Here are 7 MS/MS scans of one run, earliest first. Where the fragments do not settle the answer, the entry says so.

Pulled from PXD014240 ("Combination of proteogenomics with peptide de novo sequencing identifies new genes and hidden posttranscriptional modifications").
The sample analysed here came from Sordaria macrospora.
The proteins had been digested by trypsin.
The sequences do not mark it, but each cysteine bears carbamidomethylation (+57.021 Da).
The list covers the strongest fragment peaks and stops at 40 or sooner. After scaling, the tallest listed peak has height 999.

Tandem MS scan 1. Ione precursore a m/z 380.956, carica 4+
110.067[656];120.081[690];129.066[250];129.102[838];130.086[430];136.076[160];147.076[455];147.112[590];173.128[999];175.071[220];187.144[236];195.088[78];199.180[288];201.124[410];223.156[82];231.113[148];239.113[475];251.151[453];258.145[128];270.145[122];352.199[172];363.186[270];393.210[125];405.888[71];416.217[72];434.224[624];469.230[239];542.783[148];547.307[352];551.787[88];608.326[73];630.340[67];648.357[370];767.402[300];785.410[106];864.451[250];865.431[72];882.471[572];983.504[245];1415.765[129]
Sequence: SSLLHTPHTLASEK - 99%
PTMs: none
Organism: Sordaria macrospora
Observed mass: 1519.795 Da
Fragment annotation:
- 173.128: internal SL-28
- 129.102: y1-18
- 434.224: y4
- 147.112: y1
- 882.471: y8
- 239.113: internal HT
- 147.076: a2
- 251.151: internal LH
- 130.086: y1-17
- 201.124: internal SL
- 648.357: y6
- 547.307: y5
- 767.402: y7-18
- 363.186: y3
- 864.451: y8-18
- 983.504: y9
- 175.071: b2
- 352.199: internal LHT
- 1415.765: y13-18
- 258.145: y2-18
- 393.210: y7^2
- 270.145: b3-18
- 785.410: y7
- 551.787: y10-18^2
- 223.156: internal LH-28
- 608.326: y11-18^2
- 416.217: y4-18
- 865.431: y8-17
- 630.340: y6-18

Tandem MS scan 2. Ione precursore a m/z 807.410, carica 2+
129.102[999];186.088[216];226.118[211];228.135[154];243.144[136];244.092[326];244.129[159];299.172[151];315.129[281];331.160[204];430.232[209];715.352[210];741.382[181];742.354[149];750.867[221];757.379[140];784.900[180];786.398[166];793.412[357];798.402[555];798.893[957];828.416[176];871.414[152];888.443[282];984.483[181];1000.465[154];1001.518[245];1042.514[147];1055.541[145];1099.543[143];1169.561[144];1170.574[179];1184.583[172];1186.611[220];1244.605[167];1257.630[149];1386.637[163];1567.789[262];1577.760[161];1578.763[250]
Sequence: no reliable match
Observed mass: 1612.805 Da

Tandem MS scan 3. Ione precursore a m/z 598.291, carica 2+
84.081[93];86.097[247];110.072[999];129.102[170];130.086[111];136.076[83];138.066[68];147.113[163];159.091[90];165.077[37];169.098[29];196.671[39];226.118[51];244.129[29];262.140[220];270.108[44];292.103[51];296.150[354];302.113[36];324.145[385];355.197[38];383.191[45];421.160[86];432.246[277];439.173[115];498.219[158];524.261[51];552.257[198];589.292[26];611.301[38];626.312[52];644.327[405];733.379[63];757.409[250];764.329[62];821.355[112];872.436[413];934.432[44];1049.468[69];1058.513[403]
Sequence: HWDLPDGLDK - 99%
PTMs: none
Organism: Sordaria macrospora
Observed mass: 1194.567 Da
Fragment annotation:
- 110.072: immonium H
- 872.436: y8
- 644.327: y6
- 1058.513: y9
- 324.145: b2
- 296.150: a2
- 432.246: y4
- 757.409: y7
- 86.097: immonium L/I
- 262.140: y2
- 552.257: b4
- 129.102: y1-18
- 147.113: y1
- 498.219: internal PDGLD
- 439.173: b3
- 821.355: b7
- 130.086: y1-17
- 84.081: immonium K-17
- 159.091: immonium W
- 421.160: b3-18
- 1049.468: b9
- 764.329: b6
- 626.312: y6-18
- 524.261: a4
- 383.191: internal LPDG
- 270.108: internal PDG
- 934.432: b8
- 302.113: internal WD
- 244.129: y2-18

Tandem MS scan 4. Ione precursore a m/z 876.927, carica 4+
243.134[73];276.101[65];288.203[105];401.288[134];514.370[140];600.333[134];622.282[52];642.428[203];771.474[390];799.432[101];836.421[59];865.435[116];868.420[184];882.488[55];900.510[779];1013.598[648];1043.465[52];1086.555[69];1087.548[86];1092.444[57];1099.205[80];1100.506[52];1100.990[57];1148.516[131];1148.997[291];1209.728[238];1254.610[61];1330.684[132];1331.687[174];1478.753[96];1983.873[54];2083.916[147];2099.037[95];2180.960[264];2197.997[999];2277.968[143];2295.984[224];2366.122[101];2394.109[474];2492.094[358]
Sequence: IPTRPLGEGYDS[Phospho]EADDREVDPVIEEQLILR - 40% or IPT[Phospho]RPLGEGYDSEADDREVDPVIEEQLILR - 25% or IPTRPLGEGY[Phospho]DSEADDREVDPVIEEQLILR - 5% or something else - 30%
The fragments leave the site open.
Observed mass: 3503.679 Da
Fragment annotation (best match):
- 2197.997: b20-98
- 900.510: y7
- 1013.598: y8
- 2394.109: b22-98
- 771.474: y6
- 2492.094: b22
- 2180.960: b19
- 1209.728: y10
- 2295.984: b20
- 642.428: y5
- 2277.968: b20-18
- 514.370: y4
- 401.288: y3
- 288.203: y2
- 243.134: internal IE

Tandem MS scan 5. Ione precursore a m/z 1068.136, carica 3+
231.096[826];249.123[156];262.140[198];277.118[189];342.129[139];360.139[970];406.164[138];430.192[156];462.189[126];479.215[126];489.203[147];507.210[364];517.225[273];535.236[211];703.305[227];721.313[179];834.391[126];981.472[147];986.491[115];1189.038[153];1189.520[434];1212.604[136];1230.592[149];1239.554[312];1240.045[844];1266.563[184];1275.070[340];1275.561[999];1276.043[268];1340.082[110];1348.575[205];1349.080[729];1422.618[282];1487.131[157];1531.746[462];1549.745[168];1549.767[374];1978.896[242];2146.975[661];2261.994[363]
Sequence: no reliable match
Observed mass: 3201.386 Da

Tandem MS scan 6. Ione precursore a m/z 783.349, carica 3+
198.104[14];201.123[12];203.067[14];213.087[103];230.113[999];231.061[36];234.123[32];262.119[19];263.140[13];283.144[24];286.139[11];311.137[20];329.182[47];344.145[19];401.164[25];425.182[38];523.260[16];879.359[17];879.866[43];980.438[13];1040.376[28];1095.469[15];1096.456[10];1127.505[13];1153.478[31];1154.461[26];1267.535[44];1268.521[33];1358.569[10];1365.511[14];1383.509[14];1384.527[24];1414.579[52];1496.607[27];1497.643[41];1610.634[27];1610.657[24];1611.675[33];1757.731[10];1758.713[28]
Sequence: DDIGDDGDDAVHSAINFYVVPN - 90%
PTMs: none
Organism: Sordaria macrospora
Observed mass: 2347.025 Da
Fragment annotation:
- 230.113: y2
- 213.087: y2-17
- 329.182: y3
- 425.182: internal NFY
- 231.061: b2
- 234.123: internal NF-28
- 1496.607: b15
- 401.164: b4
- 1610.657: b16
- 283.144: internal FY-28
- 311.137: internal FY
- 344.145: b3
- 262.119: internal NF
- 879.359: b17^2
- 1383.509: b14
- 1365.511: b14-18
- 203.067: a2
- 263.140: internal YV
- 286.139: internal DIG
- 1757.731: b17

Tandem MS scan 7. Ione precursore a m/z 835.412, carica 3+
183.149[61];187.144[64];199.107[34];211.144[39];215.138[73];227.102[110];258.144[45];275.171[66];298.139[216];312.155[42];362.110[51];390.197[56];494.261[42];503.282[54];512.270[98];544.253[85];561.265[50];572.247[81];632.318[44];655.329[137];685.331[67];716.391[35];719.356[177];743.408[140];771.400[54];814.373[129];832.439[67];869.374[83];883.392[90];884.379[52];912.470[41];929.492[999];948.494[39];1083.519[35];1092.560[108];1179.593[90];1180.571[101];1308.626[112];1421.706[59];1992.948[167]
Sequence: ITPEAPPS[Phospho]PILESYPLSELDQK - 95%
PTMs: phosphorylation on S8
Organism: Sordaria macrospora
Observed mass: 2503.214 Da
Fragment annotation:
- 929.492: y8
- 298.139: internal PEA
- 719.356: y6
- 1992.948: y17
- 655.329: internal PLSELD
- 1308.626: y11
- 227.102: internal PE
- 1092.560: y9
- 512.270: b5
- 1179.593: y10
- 572.247: internal PPS[Phospho]PI
- 215.138: b2
- 832.439: y7
- 685.331: internal PPS[Phospho]PIL
- 275.171: y2
- 187.144: a2
- 183.149: internal PI-28
- 1421.706: y12
- 390.197: y3
- 503.282: y4
- 362.110: internal PPS[Phospho]
- 258.144: y2-17
- 632.318: y5
- 494.261: b5-18
- 912.470: y8-17
- 211.144: internal PI
- 1083.519: b10
- 199.107: internal TP